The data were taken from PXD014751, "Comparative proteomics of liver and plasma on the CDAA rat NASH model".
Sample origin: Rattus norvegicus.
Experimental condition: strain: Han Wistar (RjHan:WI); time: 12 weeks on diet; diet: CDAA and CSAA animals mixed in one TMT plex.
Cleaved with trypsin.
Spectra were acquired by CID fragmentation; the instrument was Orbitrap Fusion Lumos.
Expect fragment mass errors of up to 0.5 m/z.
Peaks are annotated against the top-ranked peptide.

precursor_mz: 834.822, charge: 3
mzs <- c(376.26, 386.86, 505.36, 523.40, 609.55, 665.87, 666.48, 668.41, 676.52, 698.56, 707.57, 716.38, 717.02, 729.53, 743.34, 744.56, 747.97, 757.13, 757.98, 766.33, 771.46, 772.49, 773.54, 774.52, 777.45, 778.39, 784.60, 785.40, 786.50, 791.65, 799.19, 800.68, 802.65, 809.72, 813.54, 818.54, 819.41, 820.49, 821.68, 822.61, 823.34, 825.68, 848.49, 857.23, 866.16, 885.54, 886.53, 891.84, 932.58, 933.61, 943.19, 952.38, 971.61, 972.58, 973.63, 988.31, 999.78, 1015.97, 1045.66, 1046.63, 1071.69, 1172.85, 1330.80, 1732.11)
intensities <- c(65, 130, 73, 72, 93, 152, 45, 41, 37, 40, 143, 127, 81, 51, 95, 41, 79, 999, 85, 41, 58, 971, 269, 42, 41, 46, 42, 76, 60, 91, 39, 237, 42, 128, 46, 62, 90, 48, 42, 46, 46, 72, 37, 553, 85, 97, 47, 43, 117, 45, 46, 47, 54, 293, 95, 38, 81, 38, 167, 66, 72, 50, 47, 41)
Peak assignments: y1+ 376.26 | y2+ 505.36 | y5+ 772.49 | y5++ 386.86 | y6+ 885.54 | y7+ 972.58 | y8+ 1071.69 | y9+ 1172.85 | y12++ 729.53 | y17++ 988.31 | b6+ 819.41 | b7+ 932.58 | b8+ 1045.66 | b10++ 609.55 | b11+ 1330.80 | b11++ 665.87 | b12++ 716.38 | b14++ 809.72 | b15++ 866.16 | b17++ 943.19 | b18++ 999.78 | b12-H2O++ 707.57 | b13-H2O++ 757.13 | b14-H2O++ 800.68 | b15-H2O++ 857.23 | y5+ M+1 773.54 | b6+ M+1 820.49 | y6+ M+1 886.53 | b7+ M+1 933.61 | y7+ M+1 973.63 | b8+ M+1 1046.63
Proposed peptides:
* [TMT6plex]-ALNAGYILN[Deamidated]GLTVSIPGLEK[TMT6plex], 90%
Chemical formula: C109[13C]8H194N24[15N]2O33 | Theoretical neutral mass: 2501.4511 Da | Intensity explained: 76% | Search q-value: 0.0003 | Source protein: Coatomer subunit gamma-1 (Copg1, Q4AEF8) | Observed mass: 2501.444 Da | Stretches of unproven order: A1-N3, A4-Y6, N9-G10, P16-G17